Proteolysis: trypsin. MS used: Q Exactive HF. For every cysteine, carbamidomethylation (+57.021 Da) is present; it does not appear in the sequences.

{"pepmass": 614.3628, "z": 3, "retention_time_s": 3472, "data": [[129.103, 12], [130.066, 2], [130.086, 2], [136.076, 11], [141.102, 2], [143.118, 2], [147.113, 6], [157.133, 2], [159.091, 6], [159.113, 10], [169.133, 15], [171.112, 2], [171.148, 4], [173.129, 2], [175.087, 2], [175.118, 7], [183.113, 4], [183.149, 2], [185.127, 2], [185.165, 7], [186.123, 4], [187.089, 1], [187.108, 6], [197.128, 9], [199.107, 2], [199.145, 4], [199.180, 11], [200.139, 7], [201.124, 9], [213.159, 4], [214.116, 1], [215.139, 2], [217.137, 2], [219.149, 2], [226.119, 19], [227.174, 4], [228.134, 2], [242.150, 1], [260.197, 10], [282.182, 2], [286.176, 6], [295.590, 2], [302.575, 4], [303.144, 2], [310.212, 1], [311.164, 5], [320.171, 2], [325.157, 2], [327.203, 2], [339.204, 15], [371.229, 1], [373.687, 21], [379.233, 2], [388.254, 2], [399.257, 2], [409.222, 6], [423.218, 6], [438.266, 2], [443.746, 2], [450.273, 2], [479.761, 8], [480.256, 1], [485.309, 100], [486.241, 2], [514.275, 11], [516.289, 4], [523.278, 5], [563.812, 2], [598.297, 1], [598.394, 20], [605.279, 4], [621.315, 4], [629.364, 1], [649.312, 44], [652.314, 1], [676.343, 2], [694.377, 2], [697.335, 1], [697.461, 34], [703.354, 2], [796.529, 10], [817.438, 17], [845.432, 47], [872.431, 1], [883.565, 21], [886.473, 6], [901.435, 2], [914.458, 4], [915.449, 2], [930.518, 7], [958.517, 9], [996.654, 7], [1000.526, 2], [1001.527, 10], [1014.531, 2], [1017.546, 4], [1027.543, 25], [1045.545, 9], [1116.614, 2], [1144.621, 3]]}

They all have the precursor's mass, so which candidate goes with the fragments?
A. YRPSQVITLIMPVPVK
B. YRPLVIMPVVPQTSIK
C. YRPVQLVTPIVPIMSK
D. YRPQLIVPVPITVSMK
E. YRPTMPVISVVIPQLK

Answer: E
Matched b and y ions stand at 2 for A, 3 for B, 3 for C, 2 for D and 20 for E.

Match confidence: 99%
Interpreted peaks: 485.309 (y4) | 845.432 (b7) | 649.312 (b5) | 697.461 (y6) | 1027.543 (b9-H2O) | 883.565 (y8) | 373.687 (b6^2+) | 598.394 (y5) | 226.119 (PQ internal) | 817.438 (a7) | 339.204 (IPQ internal) | 169.133 (PV-CO internal) | 129.103 (y1-H2O) | 514.275 (b9-H2O^2+) | 136.076 (Y immonium) | 159.113 (SV-CO internal) | 796.529 (y7) | 260.197 (y2) | 201.124 (IS internal) | 1045.545 (b9) | 197.128 (PV internal) | 958.517 (b8) | 479.761 (b8^2+) | 996.654 (y9) | 930.518 (a8) | 185.165 (VI-CO internal) | 423.218 (b7^2+) | 147.113 (y1) | 286.176 (SVV internal) | 187.108 (SV internal) | 523.278 (b9^2+) | 621.315 (a5) | 171.148 (VV-CO internal) | 183.113 (IS-H2O internal) | 213.159 (VI internal) | 199.145 (VV internal) | 1144.621 (b10) | 388.254 (y3) | 173.129 (IS-CO internal) | 320.171 (b2) | 399.257 (VISV internal) | 563.812 (b10-H2O^2+) | 325.157 (b5^2+) | 171.112 (PT-CO internal) | 303.144 (b2-NH3) | 130.086 (y1-NH3) | 199.107 (PT internal) | 371.229 (y3-NH3) | 242.150 (QL internal) | 310.212 (PVI internal)